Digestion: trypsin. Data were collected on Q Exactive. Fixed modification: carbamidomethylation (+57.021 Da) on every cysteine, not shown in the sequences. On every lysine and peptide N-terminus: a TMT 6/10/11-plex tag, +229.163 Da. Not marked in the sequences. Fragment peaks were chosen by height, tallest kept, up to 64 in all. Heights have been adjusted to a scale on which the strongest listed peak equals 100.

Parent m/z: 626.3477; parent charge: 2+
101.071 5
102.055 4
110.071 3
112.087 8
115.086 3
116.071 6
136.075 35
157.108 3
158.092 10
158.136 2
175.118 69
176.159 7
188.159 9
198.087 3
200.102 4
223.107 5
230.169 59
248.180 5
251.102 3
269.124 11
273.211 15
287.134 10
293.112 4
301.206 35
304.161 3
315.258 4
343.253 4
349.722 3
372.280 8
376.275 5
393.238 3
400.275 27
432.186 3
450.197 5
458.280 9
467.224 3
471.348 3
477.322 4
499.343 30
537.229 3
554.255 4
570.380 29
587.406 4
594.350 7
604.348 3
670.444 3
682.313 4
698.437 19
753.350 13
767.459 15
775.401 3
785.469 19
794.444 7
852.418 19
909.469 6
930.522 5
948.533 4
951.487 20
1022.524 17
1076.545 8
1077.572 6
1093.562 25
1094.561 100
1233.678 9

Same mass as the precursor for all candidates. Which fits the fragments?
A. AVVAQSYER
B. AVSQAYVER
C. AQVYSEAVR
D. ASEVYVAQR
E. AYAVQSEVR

A; AVVAQSYER.

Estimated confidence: secure, 99%
Annotation:
mz,ion
101.07,imm Q
102.06,imm E
112.09,imm R-NH3
136.08,imm Y
157.11,y(1)-H2O
158.09,y(1)-NH3
175.12,y(1)
200.10,int. AQ
223.11,int. SY-CO
230.17,cleaved tag
251.10,int. SY
273.21,a(1)
287.13,y(2)-NH3
293.11,int. YE
301.21,b(1)
304.16,y(2)
372.28,a(2)
400.28,b(2)
450.20,y(3)-NH3
467.22,y(3)
471.35,a(3)
499.34,b(3)
537.23,y(4)-NH3
554.26,y(4)
570.38,b(4)
670.44,a(5)
682.31,y(5)
698.44,b(5)
753.35,y(6)
767.46,b(6)-H2O
785.47,b(6)
852.42,y(7)
930.52,b(7)-H2O
948.53,b(7)
951.49,y(8)
1077.57,b(8)